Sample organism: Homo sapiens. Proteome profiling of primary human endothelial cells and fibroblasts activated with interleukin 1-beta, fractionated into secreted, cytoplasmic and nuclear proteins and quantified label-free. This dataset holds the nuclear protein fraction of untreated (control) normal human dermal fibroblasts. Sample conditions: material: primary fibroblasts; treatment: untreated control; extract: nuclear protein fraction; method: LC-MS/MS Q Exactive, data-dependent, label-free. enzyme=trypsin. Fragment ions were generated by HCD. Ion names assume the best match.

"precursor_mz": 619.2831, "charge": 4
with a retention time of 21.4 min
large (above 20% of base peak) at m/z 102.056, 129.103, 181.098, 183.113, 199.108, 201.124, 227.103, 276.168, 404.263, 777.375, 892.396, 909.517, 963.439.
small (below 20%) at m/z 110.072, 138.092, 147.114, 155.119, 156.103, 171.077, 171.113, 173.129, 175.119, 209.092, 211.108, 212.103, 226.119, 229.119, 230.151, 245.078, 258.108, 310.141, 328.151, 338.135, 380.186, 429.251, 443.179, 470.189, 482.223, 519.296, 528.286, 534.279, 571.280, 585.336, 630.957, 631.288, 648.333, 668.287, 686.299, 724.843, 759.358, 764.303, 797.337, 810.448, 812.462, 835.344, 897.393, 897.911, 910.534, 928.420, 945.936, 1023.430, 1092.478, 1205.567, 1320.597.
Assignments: {"a2": 201.124, "y1-H2O": 129.103, "a1": 102.056, "y3": 404.263, "y8": 963.439, "y6": 777.375, "y7": 892.396, "y4": 519.296, "b2-H2O": 211.108, "y5": 648.333, "int(PTED)": 443.179, "y6-H2O 2+": 380.186, "y16 2+": 945.936, "b2": 229.119, "y9": 1092.478, "y10": 1205.567, "int(EPT-H2O)": 310.141, "y11": 1320.597, "int(PTEDKD)": 686.299, "y6-H2O": 759.358, "y12 2+": 724.843, "y8 2+": 482.223, "int(EPT)": 328.151, "y1": 147.114, "y16 3+": 630.957}
Match: EVEPEPTEDKDLEADEEDTRK (very strong)
Matched intensity: 46%; Backbone bonds with an ion: 13 of 20; Source protein: Eukaryotic translation initiation factor 2 subunit 2 (EIF2S2, P20042); Organism: Homo sapiens